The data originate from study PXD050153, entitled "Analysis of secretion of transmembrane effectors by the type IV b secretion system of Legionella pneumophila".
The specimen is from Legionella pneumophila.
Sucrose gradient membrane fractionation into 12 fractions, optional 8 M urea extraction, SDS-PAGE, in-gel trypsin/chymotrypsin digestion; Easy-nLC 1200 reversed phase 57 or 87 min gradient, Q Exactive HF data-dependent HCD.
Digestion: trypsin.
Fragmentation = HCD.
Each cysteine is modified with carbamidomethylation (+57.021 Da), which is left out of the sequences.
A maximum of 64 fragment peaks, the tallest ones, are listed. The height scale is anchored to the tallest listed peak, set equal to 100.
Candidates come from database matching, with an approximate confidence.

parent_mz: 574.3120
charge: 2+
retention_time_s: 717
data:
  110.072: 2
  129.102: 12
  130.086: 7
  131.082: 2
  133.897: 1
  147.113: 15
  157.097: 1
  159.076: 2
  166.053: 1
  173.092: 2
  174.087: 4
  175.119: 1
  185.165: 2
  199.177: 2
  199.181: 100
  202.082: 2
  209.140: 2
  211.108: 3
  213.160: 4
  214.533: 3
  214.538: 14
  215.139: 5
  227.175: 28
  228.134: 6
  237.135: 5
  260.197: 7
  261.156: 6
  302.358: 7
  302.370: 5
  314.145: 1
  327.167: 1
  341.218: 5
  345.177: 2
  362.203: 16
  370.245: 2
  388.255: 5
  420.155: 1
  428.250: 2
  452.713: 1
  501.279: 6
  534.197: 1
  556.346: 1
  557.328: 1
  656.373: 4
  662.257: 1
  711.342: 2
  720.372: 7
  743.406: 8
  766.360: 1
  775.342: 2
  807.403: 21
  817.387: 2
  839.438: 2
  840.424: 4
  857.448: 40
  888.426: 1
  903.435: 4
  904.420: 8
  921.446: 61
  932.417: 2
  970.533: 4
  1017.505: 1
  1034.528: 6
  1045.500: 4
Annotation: 147.113 = y1, 260.197 = y2, 388.255 = y3, 720.372 = y6, 807.403 = y7, 921.446 = y8, 1034.528 = y9, 227.175 = b2, 341.218 = b3, 428.250 = b4, 888.426 = b8, 129.102 = y1-H2O, 130.086 = y1-NH3, 370.245 = y3-H2O, 656.373 = y6-CH4SO, 743.406 = y7-CH4SO, 857.448 = y8-CH4SO, 903.435 = y8-H2O, 904.420 = y8-NH3, 452.713 = y8-NH3(2+), 970.533 = y9-CH4SO, 1017.505 = y9-NH3, 199.181 = a2, 174.087 = NS-CO internal, 202.082 = NS internal, 228.134 = IN internal, 314.145 = GQQ internal, 420.155 = SM(ox)GQ internal
Best match: IINSM(ox)GQQIK 99%
Modified residues: oxidation on M5; Chemical formula: C48H86N14O16S; Calculated mass: 1146.6067 Da; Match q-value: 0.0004; Observed mass: 1146.609 Da; Stretches of unproven order: M5-Q7